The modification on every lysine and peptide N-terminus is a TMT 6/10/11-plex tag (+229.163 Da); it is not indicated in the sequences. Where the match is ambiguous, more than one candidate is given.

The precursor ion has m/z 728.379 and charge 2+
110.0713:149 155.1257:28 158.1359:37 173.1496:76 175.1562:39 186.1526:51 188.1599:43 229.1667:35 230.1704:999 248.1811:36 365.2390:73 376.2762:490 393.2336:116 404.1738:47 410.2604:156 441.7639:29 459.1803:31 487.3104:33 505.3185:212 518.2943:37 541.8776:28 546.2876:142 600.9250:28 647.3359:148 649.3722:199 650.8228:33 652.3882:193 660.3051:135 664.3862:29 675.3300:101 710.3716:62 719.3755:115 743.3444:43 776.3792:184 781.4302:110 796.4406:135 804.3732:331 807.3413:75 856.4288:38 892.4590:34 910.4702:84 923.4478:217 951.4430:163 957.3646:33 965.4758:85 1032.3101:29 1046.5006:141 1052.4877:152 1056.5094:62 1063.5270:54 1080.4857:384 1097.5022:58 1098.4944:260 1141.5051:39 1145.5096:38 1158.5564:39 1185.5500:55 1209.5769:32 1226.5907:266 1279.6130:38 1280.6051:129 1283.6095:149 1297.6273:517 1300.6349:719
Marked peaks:
y(1) +K	376.2762
y(2) +E	505.3185
y(3) +F	652.3882
y(4) +E	781.4302
y(5) +E	910.4702
y(6) +H[+15.9949]	1063.5270
b(1) +Y	393.2336
b(2) +H[+15.9949]	546.2876
b(3) +E	675.3300
b(4) +E	804.3732
b(5) +F	951.4430
b(6) +E	1080.4857
y(2)-H2O	487.3104
y(5)-H2O	892.4590
y(6)-NH3	1046.5006
a(1)	365.2390
a(2)	518.2943
a(3)	647.3359
a(4)	776.3792
a(5)	923.4478
a(6)	1052.4877
precursor-H2O^2	719.3755
immonium H	110.0713
tag ion	230.1704
Peptide: YH[+15.9949]EEFEK
ID confidence: 0.90
Also possible: none
Mods: oxidation on H2 | Chemical formula: C61[13C]8H100N12[15N]2O20 | Calculated monoisotopic mass: 1454.7447 Da | Explained intensity: 54% | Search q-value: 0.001 | From protein: LIM and SH3 domain protein 1 (LASP1, A0A8I3RXT2) | Protein positions: 178-184 | Organism: Canis lupus | Measured neutral mass: 1454.743 Da

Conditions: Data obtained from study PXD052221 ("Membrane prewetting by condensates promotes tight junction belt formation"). Sample from Canis lupus familiaris. Recorded for this sample: strain: MDCK-II. Proteins were subjected to digestion with trypsin. Mass spectrometer used: Orbitrap Fusion Lumos.